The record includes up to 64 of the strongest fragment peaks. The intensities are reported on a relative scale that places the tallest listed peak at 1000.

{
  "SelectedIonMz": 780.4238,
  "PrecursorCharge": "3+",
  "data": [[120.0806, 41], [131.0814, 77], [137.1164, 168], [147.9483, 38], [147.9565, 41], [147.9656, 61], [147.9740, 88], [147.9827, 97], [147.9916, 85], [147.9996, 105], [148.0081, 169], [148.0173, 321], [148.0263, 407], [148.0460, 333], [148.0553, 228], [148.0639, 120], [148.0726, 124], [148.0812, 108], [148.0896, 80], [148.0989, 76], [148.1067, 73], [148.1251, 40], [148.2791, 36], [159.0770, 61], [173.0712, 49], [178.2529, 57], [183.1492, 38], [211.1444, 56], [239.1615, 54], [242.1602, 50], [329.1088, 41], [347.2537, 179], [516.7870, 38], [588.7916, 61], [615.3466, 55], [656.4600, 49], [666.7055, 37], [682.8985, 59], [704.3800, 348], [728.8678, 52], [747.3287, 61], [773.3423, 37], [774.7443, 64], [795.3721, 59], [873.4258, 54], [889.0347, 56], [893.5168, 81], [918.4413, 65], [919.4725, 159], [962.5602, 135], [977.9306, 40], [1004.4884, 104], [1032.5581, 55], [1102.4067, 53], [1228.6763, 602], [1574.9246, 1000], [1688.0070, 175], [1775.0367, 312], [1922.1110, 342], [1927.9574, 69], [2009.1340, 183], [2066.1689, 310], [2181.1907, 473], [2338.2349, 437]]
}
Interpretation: ASDGSFSLPLK(+8)PVISQPIHDSK(+8) 99%
Modified residues: a heavy SILAC label on K11 and a heavy SILAC label on K22
Elemental formula: C92[13C]12H167N23[15N]4O33
Theoretical neutral mass: 2338.2504 Da
Explained intensity: 54%
Bond coverage: 13 of 21
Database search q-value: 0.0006
From protein: Nuclear factor NF-kappa-B p100 subunit (NFKB2, Q00653)
Location: 200-221
Matched peaks: 1574.9246 y14 | 1228.6763 y11 | 2181.1907 y20 | 704.3800 y6 | 1922.1110 y17 | 1775.0367 y16 | 2066.1689 y19 | 2009.1340 y18 | 347.2537 internal PLK(+8) | 1688.0070 y15 | 137.1164 y1-H2O | 919.4725 y8 | 131.0814 a2 | 774.7443 precursor-NH3^3 | 747.3287 b8-H2O | 159.0770 b2 | 682.8985 y12^2 | 211.1444 internal LP | 1032.5581 y9 | 242.1602 y2 | 656.4600 internal PLK(+8)PVI | 120.0806 imm. F | 183.1492 internal LP-CO | 516.7870 y9^2

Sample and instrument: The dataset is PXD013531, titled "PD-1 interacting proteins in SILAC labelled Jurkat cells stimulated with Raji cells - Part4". Sample from Homo sapiens. Experimental condition: strain: Jurkat T cells with heavy-labelled Raji B cells; material: PD-1-OST affinity-purified complexes from cell lysate; extract: Strep-Tactin affinity purification. Enzymatic digestion was performed using trypsin. For these measurements the instrument was Orbitrap Fusion Lumos. Fragments with a clear isotope pattern were recalculated as singly charged ions.